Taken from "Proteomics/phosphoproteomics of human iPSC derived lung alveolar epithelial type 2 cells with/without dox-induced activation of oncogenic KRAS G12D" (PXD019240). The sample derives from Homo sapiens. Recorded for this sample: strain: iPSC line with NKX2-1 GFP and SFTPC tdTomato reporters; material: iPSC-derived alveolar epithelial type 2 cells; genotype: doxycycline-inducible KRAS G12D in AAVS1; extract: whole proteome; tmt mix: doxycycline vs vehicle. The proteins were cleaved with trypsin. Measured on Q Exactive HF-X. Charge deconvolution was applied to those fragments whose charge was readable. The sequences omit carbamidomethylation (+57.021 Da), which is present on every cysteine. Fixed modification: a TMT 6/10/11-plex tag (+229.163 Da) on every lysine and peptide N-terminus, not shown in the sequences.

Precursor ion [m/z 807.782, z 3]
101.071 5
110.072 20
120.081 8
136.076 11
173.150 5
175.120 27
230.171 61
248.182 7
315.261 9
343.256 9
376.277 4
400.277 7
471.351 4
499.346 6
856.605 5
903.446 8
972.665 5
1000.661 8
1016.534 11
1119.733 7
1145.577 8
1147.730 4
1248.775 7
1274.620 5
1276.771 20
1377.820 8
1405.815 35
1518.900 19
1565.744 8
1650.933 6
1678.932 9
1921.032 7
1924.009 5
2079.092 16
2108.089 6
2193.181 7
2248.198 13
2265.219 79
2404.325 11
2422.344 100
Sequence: LGVKGSFEELCQNQVVR (0.99)
Formula: C100[13C]8H179N27[15N]2O31S; Calculated monoisotopic mass: 2420.3252 Da; Intensity explained: 55%; Protein match: Long-chain-fatty-acid--CoA ligase 5 (ACSL5, Q9ULC5); Residues: 600-616; Organism: Homo sapiens; Precursor neutral mass: 2420.324 Da; Order not shown by the fragments: G5-S6, Q12-N13, Q14-V16
Explained peaks:
230.171,intact tag
1405.815,b9
175.120,y1
1276.771,b8
1518.900,b10
2079.092,y16
1016.534,y8
343.256,b1
1678.932,b11
315.261,a1
903.446,y7
1000.661,b6
1377.820,a9
120.081,imm(F)
1565.744,y13
1145.577,y9
1921.032,b13
400.277,b2
1248.775,a8
1119.733,a7
499.346,b3
1650.933,a11
856.605,b4
101.071,imm(Q)
972.665,a6
1274.620,y10
471.351,a3
1147.730,b7